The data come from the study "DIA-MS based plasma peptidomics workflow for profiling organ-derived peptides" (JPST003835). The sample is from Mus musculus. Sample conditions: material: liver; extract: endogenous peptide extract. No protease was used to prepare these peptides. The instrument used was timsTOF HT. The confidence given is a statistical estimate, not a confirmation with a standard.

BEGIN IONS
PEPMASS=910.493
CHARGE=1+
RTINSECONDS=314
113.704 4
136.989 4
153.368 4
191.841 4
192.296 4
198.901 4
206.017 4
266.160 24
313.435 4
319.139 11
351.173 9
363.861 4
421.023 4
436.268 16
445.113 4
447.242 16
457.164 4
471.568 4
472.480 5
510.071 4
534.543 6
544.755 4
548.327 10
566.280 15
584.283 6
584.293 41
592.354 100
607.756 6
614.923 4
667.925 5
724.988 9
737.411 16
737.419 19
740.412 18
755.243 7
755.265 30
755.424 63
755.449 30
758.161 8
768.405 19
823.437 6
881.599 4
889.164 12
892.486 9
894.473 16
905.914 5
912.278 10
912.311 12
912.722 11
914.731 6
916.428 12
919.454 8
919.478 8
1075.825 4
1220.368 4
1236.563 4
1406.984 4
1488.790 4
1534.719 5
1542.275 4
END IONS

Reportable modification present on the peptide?
No, none.

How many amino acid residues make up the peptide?
Residue count: 8.

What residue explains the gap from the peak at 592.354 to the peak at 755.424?
The gap is 163.070, which matches tyrosine (Y), residue mass 163.063.

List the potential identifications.
AALAHKYH
Match confidence: 98%

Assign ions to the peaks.
y2+ 319.139, y3+ 447.242, y4+ 584.293, y6+ 768.405, b6+ 592.354, b7+ 755.424, y4-H2O+ 566.280, b7-H2O+ 737.411, p-H2O+ 892.486